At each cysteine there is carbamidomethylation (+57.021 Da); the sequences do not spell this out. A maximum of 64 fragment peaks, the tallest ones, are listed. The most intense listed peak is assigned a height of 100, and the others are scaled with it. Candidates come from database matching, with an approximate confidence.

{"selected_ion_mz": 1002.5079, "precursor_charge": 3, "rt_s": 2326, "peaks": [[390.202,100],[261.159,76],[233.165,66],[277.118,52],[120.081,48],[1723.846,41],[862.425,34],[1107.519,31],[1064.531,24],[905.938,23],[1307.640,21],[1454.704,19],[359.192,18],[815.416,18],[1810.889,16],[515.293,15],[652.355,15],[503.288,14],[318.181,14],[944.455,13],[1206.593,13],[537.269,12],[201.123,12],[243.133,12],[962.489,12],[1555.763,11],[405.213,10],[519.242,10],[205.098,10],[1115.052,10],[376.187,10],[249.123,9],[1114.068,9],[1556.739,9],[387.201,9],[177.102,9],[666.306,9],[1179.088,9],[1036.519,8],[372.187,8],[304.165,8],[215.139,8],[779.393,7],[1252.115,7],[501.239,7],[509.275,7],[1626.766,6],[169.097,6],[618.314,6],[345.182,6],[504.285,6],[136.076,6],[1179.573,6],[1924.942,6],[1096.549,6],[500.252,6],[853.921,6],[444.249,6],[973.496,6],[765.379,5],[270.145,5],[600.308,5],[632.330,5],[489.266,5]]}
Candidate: IFELFEVGFLSPATFTVYEYHRPDK (confidence 0.99)
Mods: none
Precursor mass error: +0.3 ppm
Intensity explained: 86%
Bonds covered: 19 of 24
Organism: Homo sapiens
Observed mass: 3004.502 Da
Peak identities:
mz,ion
359.192,y3
515.293,y4
652.355,y5
815.416,y6
944.455,y7
1107.519,y8
1206.593,y9
1307.640,y10
1454.704,y11
1555.763,y12
1626.766,y13
1723.846,y14
862.425,y14 2+
1810.889,y15
905.938,y15 2+
962.489,y16 2+
1064.531,y18 2+
1114.068,y19 2+
1252.115,y21 2+
261.159,b2
390.202,b3
503.288,b4
779.393,b6
853.921,y14-NH3 2+
372.187,b3-H2O
233.165,a2
169.097,internal-PA
177.102,internal-GF-CO
201.123,internal-LS
205.098,internal-GF
215.139,internal-EL-CO
243.133,internal-EL
249.123,internal-TF
270.145,internal-PAT
277.118,internal-FE
304.165,internal-VGF
318.181,internal-GFL
376.187,internal-FEV
405.213,internal-GFLS
519.242,internal-ELFE
537.269,internal-FELF
120.081,immonium F
136.076,immonium Y

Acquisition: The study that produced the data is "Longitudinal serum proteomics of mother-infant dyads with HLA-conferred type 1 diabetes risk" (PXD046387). Organism of origin: Homo sapiens. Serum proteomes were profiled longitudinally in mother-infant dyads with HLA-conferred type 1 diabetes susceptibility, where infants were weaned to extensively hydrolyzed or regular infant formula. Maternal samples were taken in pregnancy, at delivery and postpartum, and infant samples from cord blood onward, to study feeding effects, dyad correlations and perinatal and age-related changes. Conditions of this sample: material: serum; clinical group: HLA-conferred type 1 diabetes risk; time: time of delivery. For digestion, trypsin was used. Precursors were fragmented using HCD; instrument: Q Exactive HF.